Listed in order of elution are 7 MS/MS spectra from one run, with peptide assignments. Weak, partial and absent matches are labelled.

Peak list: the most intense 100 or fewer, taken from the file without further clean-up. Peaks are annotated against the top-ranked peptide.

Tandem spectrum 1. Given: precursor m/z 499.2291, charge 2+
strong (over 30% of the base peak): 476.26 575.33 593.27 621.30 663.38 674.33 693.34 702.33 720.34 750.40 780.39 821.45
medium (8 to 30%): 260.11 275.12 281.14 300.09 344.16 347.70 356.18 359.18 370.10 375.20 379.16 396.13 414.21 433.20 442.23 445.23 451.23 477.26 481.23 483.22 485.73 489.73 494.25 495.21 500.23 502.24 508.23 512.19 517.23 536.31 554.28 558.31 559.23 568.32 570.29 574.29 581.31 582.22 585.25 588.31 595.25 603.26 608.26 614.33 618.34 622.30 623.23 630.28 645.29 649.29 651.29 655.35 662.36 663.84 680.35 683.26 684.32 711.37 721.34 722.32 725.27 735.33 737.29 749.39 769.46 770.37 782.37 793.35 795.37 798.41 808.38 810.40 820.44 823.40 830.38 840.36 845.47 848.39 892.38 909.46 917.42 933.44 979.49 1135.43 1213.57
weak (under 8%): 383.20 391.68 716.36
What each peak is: no ion series assigned
Best candidate: none found

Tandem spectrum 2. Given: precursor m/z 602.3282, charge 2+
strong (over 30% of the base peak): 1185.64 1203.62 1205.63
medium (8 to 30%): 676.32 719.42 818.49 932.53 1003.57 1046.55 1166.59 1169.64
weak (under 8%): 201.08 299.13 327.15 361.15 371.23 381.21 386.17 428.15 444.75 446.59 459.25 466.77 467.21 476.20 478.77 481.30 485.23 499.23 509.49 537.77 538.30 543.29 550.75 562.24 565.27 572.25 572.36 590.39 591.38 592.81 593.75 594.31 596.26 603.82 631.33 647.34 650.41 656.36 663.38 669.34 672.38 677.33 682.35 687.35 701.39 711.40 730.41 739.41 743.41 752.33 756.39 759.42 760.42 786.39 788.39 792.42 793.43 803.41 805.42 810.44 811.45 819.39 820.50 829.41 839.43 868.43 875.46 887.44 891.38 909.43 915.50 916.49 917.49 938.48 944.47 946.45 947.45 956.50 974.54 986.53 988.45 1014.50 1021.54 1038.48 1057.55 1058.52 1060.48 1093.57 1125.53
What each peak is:
y9	1003.57
y6	719.42
y7	818.49
y8	932.53
y5	590.39
b9	956.50
b10	1057.55
b9-18	938.48
b6-18	596.26
y8^2	466.77
y8-17 13C	916.49
y8-17	915.50
b5	485.23
y5 13C	591.38
y8-17 13C2	917.49
internal-EKI	371.23
b4	386.17
Best candidate: EAANVEKITTK
Certainty: very strong
Chemical formula: C51H90N14O19
Precursor mass error: -7.3 ppm
Matched intensity: 20%
Further peaks fit a co-eluting peptide: GTTADKIAADNK/2 at m/z 602.81, with y6 631.33, y7 759.42, b10 944.47, y10 1046.55

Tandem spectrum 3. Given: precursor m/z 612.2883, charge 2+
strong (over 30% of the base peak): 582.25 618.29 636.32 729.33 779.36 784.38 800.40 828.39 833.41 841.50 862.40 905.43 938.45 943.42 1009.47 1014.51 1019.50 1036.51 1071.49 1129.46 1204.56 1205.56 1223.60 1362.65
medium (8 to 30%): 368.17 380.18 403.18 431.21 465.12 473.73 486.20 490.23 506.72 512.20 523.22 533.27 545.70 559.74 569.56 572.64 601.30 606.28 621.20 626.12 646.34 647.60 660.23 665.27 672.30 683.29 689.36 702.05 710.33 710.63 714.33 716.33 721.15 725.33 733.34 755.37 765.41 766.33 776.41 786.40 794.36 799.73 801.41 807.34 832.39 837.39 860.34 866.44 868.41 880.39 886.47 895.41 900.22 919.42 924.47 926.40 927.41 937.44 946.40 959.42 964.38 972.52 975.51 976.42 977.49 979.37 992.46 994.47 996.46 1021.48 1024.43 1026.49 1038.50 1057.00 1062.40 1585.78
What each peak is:
y9	1009.47
b8	862.40
b6	618.29
b6-17	601.30
y5	606.28
b9-18	959.42
b4	403.18
y9-17	992.46
b7	765.41
b9	977.49
Best candidate: DVTSKSFPDDL
Certainty: moderate

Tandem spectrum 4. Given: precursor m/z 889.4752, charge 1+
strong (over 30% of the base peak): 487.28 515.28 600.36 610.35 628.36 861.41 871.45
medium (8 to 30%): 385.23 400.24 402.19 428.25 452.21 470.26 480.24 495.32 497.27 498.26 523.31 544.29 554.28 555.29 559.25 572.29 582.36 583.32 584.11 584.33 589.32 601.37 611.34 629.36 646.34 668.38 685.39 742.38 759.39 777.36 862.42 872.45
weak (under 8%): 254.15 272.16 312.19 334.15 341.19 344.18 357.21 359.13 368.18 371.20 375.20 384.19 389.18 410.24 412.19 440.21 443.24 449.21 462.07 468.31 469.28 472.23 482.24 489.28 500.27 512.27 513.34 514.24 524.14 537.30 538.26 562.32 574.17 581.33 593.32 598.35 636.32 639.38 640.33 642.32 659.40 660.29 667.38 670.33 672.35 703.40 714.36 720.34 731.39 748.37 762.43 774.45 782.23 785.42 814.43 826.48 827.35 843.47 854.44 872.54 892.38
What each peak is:
b6	628.36
b5	515.28
a6	600.36
b6-18	610.35
a5	487.28
precursor-18	871.45
b5-18	497.27
b7	685.39
b6-17	611.34
precursor-18 13C	872.45
b6 13C	629.36
a6 13C	601.37
b4	402.19
y6	646.34
b5-17	498.26
y5	589.32
b7-18	667.38
b4-18	384.19
y3	375.20
internal-GTL	272.16
internal-GTL-18	254.15
y7	774.45
Best candidate: DKGTLIGW
Certainty: very strong
Chemical formula: C41H64N10O12
Precursor mass error: -2.9 ppm
Matched intensity: 46%

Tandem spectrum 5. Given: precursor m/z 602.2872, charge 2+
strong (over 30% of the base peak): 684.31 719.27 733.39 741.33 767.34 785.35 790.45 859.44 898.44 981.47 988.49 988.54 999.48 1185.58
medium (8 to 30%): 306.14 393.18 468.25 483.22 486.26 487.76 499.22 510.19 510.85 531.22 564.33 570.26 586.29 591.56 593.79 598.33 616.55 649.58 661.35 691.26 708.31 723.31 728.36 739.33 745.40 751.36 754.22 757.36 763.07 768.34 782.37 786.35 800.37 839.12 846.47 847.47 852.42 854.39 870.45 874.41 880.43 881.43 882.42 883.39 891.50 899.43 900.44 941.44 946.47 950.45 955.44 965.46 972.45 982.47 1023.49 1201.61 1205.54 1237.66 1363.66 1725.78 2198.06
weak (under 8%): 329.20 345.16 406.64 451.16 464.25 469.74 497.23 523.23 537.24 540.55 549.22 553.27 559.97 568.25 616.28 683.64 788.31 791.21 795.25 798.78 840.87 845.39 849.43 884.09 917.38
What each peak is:
b9	999.48
b6	684.31
b7	785.35
b7-18	767.34
b8	898.44
b9-18	981.47
a8	870.45
b5	570.26
b7^2	393.18
b8-18	880.43
b7 13C	786.35
b7-18 13C	768.34
b9-18 13C	982.47
b8 13C	899.43
a7	757.36
Best candidate: HVFDANTLTW
Certainty: strong
Chemical formula: C56H78N14O16
Precursor mass error: -10.1 ppm
Matched intensity: 31%

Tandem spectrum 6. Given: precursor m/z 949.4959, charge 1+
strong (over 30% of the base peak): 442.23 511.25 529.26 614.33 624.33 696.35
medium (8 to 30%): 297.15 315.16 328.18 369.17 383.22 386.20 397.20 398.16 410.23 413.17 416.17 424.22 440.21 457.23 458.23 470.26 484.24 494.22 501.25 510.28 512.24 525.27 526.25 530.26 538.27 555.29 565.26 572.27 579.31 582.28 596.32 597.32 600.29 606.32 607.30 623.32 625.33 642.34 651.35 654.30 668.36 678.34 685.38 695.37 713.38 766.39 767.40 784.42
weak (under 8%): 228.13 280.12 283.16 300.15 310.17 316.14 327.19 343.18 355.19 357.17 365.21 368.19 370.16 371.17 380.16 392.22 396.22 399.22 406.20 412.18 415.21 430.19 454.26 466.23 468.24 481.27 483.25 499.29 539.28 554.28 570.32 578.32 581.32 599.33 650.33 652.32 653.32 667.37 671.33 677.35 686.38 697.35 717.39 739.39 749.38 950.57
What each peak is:
b5-18	511.25
b5	529.26
b4	442.23
b7-17	696.35
b6-18	624.33
b7	713.38
b6	642.34
internal-LNS-18	297.15
b3	328.18
b7-18	695.37
b6-18 13C	625.33
b8-18	766.39
internal-LNS	315.16
b5-17	512.24
b8	784.42
internal-NSIA	386.20
b4-18	424.22
b8-18 13C	767.40
a7	685.38
b5 13C	530.26
b7-17 13C	697.35
y7-18	717.39
a7 13C	686.38
Best candidate: DVLNSIAAF
Certainty: strong
Chemical formula: C43H68N10O14
Precursor mass error: -3.2 ppm
Matched intensity: 45%

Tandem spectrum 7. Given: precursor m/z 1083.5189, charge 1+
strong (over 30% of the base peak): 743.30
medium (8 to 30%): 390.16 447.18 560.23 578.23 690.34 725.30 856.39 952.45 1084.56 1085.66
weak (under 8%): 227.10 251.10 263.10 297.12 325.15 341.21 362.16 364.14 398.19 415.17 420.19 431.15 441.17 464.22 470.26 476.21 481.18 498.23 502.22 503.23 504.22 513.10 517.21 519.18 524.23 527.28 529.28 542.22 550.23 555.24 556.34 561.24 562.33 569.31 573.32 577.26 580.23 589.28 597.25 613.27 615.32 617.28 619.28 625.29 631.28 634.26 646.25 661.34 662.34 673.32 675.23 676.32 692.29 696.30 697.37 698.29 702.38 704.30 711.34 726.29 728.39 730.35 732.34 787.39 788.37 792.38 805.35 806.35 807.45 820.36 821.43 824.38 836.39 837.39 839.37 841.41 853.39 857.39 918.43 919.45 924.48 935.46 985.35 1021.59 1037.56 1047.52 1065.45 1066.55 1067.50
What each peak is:
y6	743.30
internal-PEYGM	578.23
internal-PEY	390.16
y7	856.39
y6-18	725.30
internal-PEYG	447.18
y4	517.21
b7	787.39
b3	341.21
y5	646.25
y7 13C	857.39
b6	730.35
a6	702.38
y2	297.12
b8	918.43
y6-18 13C	726.29
Best candidate: NIIPEYGMF
Certainty: weak
Close rivals: VAGLPEGYMF (weak)

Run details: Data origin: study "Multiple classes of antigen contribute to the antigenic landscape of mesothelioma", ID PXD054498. Biological source: Homo sapiens. The study maps the HLA class I immunopeptidome of mesothelioma to find candidate vaccine antigens such as cancer-testis antigens, endogenous retrovirus peptides and modified peptides. This deposit holds four pleural effusion cell samples, one per patient with epithelioid mesothelioma, each analysed once; there is no control group. Pleural effusion cells lysed; HLA class I complexes immunoprecipitated with W6/32 on Protein A resin, eluted with 10% acetic acid, filtered through a 5 kDa cutoff; Evosep One Whisper 20 SPD, timsTOF Pro 2 DDA with iRT peptides. Experimental condition: material: pleural effusion cells; clinical group: epithelioid malignant pleural mesothelioma; extract: HLA class I peptides (W6/32 immunoprecipitation). Which protease was used? None; the peptides were measured undigested. Source instrument: Bruker Daltonics timsTOF series.